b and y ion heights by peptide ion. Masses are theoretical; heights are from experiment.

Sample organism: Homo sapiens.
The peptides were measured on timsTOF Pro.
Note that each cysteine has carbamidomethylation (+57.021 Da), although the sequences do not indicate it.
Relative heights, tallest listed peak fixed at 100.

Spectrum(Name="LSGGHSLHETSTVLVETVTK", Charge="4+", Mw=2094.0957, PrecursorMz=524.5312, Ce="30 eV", peaks=[(248.160,24.5,"y2"),(347.229,50.9,"y3"),(395.204,25.1,"b8(2+)"),(448.277,41.0,"y4"),(459.725,61.2,"b9(2+)"),(510.249,30.7,"b10(2+)"),(539.257,28.0,"b6"),(577.319,55.9,"y5"),(589.337,27.3,"y11(2+)"),(604.289,100.0,"b12(2+)"),(652.341,21.7,"b7"),(653.823,37.3,"b13(2+)"),(676.388,46.0,"y6"),(722.388,36.0,"y13(2+)"),(789.400,23.9,"b8"),(789.472,40.7,"y7"),(888.540,12.7,"y8"),(918.443,21.7,"b9"),(1106.522,21.4,"b11"),(1207.570,15.2,"b12"),(1306.639,7.8,"b13")])

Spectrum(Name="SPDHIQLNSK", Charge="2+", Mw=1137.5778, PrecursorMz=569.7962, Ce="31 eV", peaks=[(234.145,66.3,"y2"),(437.178,49.4,"b4"),(461.272,100.0,"y4"),(550.262,70.8,"b5"),(589.330,54.5,"y5"),(678.321,13.5,"b6"),(702.414,65.7,"y6"),(791.405,43.3,"b7"),(839.473,29.8,"y7"),(905.448,41.6,"b8"),(954.500,43.3,"y8"),(992.480,24.7,"b9")])

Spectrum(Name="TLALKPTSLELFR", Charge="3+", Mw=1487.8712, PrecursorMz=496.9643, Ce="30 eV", peaks=[(322.187,32.4,"y2"),(435.271,39.0,"y3"),(481.769,57.1,"y8(2+)"),(545.816,55.0,"y9(2+)"),(564.314,39.0,"y4"),(624.408,31.0,"b6"),(677.398,13.2,"y5"),(764.430,30.7,"y6"),(812.488,30.3,"b8"),(865.478,32.1,"y7"),(962.531,100.0,"y8"),(1090.625,31.0,"y9"),(1203.710,17.8,"y10")])

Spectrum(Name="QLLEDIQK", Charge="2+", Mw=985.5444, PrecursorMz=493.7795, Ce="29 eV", peaks=[(275.171,69.7,"y2"),(355.234,70.4,"b3"),(503.282,63.4,"y4"),(599.304,49.3,"b5"),(632.325,64.8,"y5"),(745.409,100.0,"y6")])

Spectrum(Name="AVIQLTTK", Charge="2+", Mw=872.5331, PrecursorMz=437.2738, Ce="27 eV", peaks=[(248.160,58.3,"y2"),(284.197,61.4,"b3"),(349.208,100.0,"y3"),(462.292,39.9,"y4"),(590.351,84.8,"y5"),(703.435,96.2,"y6"),(802.503,34.8,"y7")])